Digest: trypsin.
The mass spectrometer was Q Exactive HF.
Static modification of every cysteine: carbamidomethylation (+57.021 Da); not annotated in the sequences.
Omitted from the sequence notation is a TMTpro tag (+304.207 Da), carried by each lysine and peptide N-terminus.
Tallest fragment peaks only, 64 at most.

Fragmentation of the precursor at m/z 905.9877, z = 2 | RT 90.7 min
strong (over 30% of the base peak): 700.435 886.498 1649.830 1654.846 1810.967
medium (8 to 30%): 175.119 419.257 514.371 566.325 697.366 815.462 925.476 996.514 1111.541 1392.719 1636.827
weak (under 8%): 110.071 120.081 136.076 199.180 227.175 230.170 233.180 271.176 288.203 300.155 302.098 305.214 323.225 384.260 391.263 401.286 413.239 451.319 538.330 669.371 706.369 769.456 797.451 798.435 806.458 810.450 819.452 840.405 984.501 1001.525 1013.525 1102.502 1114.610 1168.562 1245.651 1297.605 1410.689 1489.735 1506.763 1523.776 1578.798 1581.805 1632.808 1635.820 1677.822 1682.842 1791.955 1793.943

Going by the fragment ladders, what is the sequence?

Charge 2+ and m/z 905.9877 put the neutral mass of the precursor at 1809.961 Da.

y ions: C-terminus first, starting mass water plus a proton (19.018):
y1 175.119: +156.101 = R
y2 288.203: +113.084 = L/I
y3 401.286: +113.083 = L/I
y4 514.371: +113.085 = L/I
y(n) 700.435: +186.064 = a gap that fits W, or A + D, or E + G (order open)
y(n) 815.462: +115.027 = a gap consistent with D
y(n) 886.498: +71.036 = A
y(n) 1001.525: +115.027 = D
y(n) 1114.610: +113.085 = L/I
y(n) 1245.651: +131.041 = M
y(n) 1392.719: +147.068 = F
Beyond the last y ion, up to the whole peptide (MH+): 418.25 = N with the terminal +304.21

b ions read from the N-terminal end; the starting point is a proton (1.007):
b1 419.257: +418.250 = N with the terminal +304.21
b2 566.325: +147.068 = F
b3 697.366: +131.041 = M
b4 810.450: +113.084 = L/I
b5 925.476: +115.026 = D
b6 996.514: +71.038 = A
b7 1111.541: +115.027 = a gap consistent with D
b8 1168.562: +57.021 = G
b9 1297.605: +129.043 = E
b10 1410.689: +113.084 = L/I
b11 1523.776: +113.087 = L/I
What remains between the final b ion and the whole peptide (MH+, less water)? 269.18 = a gap that fits L/I + R (order open)

What the steps support is NFMLDA<gap 115.027>GELLLR; they leave the rest open. Mass does not tell L from I, so L stands for either.

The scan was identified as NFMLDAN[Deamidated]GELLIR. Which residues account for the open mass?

The gap of 115.027 is N[Deamidated], calculated 115.027.
The whole peptide comes to 1809.962 Da, against 1809.961 measured.

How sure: secure
Matched peaks: 175.119 [y(1)] | 288.203 [y(2)] | 401.286 [y(3)] | 514.371 [y(4)] | 700.435 [y(6)] | 815.462 [y(7)] | 886.498 [y(8)] | 1001.525 [y(9)] | 1114.610 [y(10)] | 1245.651 [y(11)] | 1392.719 [y(12)] | 419.257 [b(1)] | 566.325 [b(2)] | 697.366 [b(3)] | 810.450 [b(4)] | 925.476 [b(5)] | 996.514 [b(6)] | 1111.541 [b(7)] | 1168.562 [b(8)] | 1297.605 [b(9)] | 1410.689 [b(10)] | 1523.776 [b(11)] | 271.176 [y(2)-NH3] | 384.260 [y(3)-NH3] | 797.451 [y(7)-H2O] | 798.435 [y(7)-NH3] | 984.501 [y(9)-NH3] | 391.263 [a(1)] | 538.330 [a(2)] | 669.371 [a(3)] | 1810.967 [parent] | 199.180 [internal LL-CO] | 227.175 [internal LL] | 300.155 [internal LDA] | 302.098 [internal DAN[Deamidated]] | 413.239 [internal GELL] | 120.081 [immonium F] | 305.214 [cleaved tag]